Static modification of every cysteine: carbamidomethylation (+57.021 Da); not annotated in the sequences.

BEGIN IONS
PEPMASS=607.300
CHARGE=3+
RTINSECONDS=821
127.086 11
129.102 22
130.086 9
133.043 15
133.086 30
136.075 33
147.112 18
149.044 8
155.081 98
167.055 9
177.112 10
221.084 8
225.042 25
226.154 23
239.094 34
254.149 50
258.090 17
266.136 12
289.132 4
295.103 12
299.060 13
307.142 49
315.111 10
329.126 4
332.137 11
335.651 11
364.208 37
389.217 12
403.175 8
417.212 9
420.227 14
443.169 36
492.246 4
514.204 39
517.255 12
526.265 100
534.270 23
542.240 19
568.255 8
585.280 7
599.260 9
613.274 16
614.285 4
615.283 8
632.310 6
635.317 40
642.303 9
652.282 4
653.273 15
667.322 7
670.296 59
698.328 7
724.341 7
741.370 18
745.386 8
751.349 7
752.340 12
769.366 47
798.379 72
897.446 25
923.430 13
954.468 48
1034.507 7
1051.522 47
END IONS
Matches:
- APCGQVGVPGVYTNLCK | 99%
Mods: only the fixed ones | Elemental formula: C78H126N22O24S2 | Calculated mass: 1818.8757 Da | Explained intensity: 76% | Bond coverage: 13 of 16
Peak annotations: y1 at 147.112; y2 at 307.142; y3 at 420.227; y4 at 534.270; y5 at 635.317; y6 at 798.379; y7 at 897.446; y8 at 954.468; y9 at 1051.522; y9^2+ at 526.265; b3 at 329.126; b5 at 514.204; b6 at 613.274; b7 at 670.296; b8 at 769.366; b10 at 923.430; y1-18 at 129.102; y1-17 at 130.086; y2-18 at 289.132; y9-18^2+ at 517.255; b7-18 at 652.282; b7-17 at 653.273; b8-18 at 751.349; b8-17 at 752.340; a6 at 585.280; a7 at 642.303; a8 at 741.370; internal-PG-28 at 127.086; internal-PG at 155.081; internal-GVP at 254.149; internal-PC at 258.090; internal-PCG at 315.111; internal-PGVY at 417.212; internal-PCGQ at 443.169; internal-YTNL at 492.246; internal-PCGQV at 542.240; internal-PCGQVG at 599.260; imm C(cam) at 133.043; imm Y at 136.075

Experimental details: The sample is from Homo sapiens. Protease used: trypsin. Fragmentation used: HCD.